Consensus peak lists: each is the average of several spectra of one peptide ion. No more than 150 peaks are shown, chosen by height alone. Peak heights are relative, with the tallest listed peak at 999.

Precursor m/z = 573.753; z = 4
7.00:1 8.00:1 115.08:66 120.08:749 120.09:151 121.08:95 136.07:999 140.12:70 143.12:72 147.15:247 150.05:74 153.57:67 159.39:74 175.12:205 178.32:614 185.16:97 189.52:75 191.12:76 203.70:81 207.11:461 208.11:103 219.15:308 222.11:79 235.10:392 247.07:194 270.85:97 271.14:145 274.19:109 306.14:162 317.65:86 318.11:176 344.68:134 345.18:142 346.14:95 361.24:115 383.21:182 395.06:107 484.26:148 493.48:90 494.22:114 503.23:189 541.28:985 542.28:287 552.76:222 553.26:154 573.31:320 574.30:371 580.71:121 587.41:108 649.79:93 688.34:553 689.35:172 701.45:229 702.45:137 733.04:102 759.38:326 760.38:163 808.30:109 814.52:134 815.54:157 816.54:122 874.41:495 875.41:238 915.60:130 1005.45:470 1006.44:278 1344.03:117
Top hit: YAALC(+305.07)DVFVMDAFGTAHR
Estimated probability: 99%
Formula: C99H146N26O31S3; Monoisotopic mass: 2290.9809 Da; Source protein: Phosphoglycerate kinase (pgk, P0A799); Residues: 129-146; Taxon: Escherichia coli; Residues whose order the peaks leave open: Y1-A2, L4-F8, A16-H17
Fragment matches: 136.07 imm Y, 541.28 y5, 120.08 imm F, 688.34 y6, 874.41 y8, 1005.45 y9, 207.11 a2, 235.10 b2, 759.38 y7, 542.28 y5 iso1, 1006.44 y9 iso1, 875.41 y8 iso1, 552.76 y10++, 175.12 y1, 247.07 internal MD, 503.23 y9++, 383.21 y3, 318.11 internal MDA, 689.35 y6 iso1, 760.38 y7 iso1, 306.14 b3, 553.26 y10++ iso1, 484.26 y4, 271.14 y5++, 344.68 y6++, 494.22 y9-H2O++, 208.11 a2 iso1, 346.14 internal VMD, 121.08 imm F iso1

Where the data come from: The sample derives from Escherichia coli. The fragments were produced by HCD.